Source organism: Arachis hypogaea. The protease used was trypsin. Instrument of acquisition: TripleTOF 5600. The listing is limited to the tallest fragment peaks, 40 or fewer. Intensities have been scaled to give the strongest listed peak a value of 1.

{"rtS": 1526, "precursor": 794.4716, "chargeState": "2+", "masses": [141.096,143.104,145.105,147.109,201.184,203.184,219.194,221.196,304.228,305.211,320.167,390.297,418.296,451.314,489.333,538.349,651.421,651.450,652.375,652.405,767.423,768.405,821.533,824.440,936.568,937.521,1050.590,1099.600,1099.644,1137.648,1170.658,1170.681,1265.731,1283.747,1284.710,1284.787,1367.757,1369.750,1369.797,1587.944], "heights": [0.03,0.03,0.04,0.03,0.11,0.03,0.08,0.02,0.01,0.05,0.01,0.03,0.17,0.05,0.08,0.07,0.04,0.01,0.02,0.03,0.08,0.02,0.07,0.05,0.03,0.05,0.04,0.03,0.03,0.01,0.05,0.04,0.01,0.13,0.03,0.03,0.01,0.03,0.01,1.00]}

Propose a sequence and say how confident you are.
(+304.21)-LAYDGLLSK(+304.21) [99%]

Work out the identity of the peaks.
1587.944: precursor
418.296: b1
767.423: b4
489.333: b2
538.349: y2
821.533: y5
1170.658: y8
824.440: b5
937.521: b6
451.314: y1
305.211: whole tag
652.405: b3
390.297: a1
936.568: y6
1099.644: y7
1137.648: b8

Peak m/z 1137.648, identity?
At m/z 1137.648 the ion is b8, which denotes the first 8 residues (LAYDGLLS), charge 1+.

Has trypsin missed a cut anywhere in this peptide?
The peptide contains none.

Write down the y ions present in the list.
y1, y2, y5, y6, y7 and y8.